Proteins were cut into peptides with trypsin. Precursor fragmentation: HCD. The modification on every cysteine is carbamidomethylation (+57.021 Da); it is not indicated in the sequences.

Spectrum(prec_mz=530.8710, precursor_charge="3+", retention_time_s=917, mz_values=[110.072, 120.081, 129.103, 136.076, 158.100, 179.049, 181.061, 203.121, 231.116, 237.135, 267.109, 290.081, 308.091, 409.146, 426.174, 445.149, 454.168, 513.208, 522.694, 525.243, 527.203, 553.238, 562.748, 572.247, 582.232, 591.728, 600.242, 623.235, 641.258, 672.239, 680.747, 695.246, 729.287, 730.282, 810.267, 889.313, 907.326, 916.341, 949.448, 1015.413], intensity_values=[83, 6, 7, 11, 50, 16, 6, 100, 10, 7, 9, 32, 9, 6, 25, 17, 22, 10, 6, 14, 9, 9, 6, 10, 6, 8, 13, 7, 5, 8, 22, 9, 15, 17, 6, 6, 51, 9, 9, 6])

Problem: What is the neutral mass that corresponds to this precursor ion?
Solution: The value is 1589.591 Da, the product of (m/z − 1.00728) and 3.

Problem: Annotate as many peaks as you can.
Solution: Imm-H (110.07) | Imm-Y (136.08) | y1 (179.05) | a2 (203.12) | b2 (231.12) | int HE (267.11) | y2-H2O (290.08) | y2 (308.09) | y3 (445.15) | y7++ (454.17) | int HPDY (513.21) | y8++ (522.69) | int PDYSH (600.24) | y10++ (623.24) | y11-NH3++ (672.24) | y11++ (680.75) | y5 (695.25) | int PDYSHE (729.29) | y12++ (730.28) | y6 (810.27) | y7-H2O (889.31) | y7 (907.33)

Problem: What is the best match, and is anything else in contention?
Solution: MVDSNHPDYSHEC - 99%

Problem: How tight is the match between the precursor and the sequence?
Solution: Theoretical m/z 530.8698; mass error +2.3 ppm.

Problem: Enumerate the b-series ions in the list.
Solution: b2.